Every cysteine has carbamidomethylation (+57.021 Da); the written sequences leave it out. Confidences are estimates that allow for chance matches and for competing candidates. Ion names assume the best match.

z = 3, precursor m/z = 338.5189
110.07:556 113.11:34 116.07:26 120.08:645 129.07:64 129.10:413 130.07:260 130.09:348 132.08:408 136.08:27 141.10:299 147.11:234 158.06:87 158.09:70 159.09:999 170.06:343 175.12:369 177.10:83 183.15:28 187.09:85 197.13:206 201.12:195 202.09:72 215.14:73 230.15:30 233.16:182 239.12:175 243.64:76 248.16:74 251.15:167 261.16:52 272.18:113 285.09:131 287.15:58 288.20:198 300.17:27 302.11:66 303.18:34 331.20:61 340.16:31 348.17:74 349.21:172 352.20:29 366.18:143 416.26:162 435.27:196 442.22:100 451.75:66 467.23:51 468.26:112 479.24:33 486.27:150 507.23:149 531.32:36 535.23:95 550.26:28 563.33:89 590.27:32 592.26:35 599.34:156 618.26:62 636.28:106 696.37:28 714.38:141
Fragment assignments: 110.07 = imm H | 116.07 = y2-NH3++ | 129.10 = y1-H2O | 130.09 = y1-NH3 | 147.11 = y1 | 159.09 = imm W | 230.15 = y2-H2O | 243.64 = y4++ | 248.16 = y2 | 272.18 = a2 | 300.17 = b2 | 331.20 = y3-H2O | 340.16 = internal HTT | 349.21 = y3 | 352.20 = internal LHT | 366.18 = internal DLH | 442.22 = y7-NH3++ | 468.26 = y4-H2O | 486.27 = y4 | 696.37 = y6-H2O | 714.38 = y6
Peptide call: LWDLHTTK (0.99)
Mods: none | Theoretical neutral mass: 1012.5342 Da | Mass error: +0.7 ppm | Matched intensity: 40% | Bonds covered: 5 of 7 | Species: Neurospora crassa | Precursor neutral mass: 1012.535 Da | Order not shown by the fragments: L1-W2, D3-L4

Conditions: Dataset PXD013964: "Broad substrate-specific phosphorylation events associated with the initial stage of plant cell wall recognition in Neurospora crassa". The sample material stems from Neurospora crassa. Sample details: strain: FGSC 2489; genotype: wild type; medium: Vogel's salts, pre-grown on 2% sucrose; treatment: D-xylose; dose: 2 mM; time: 2 minute. Cleavage enzyme: trypsin. Acquisition was done on Q Exactive.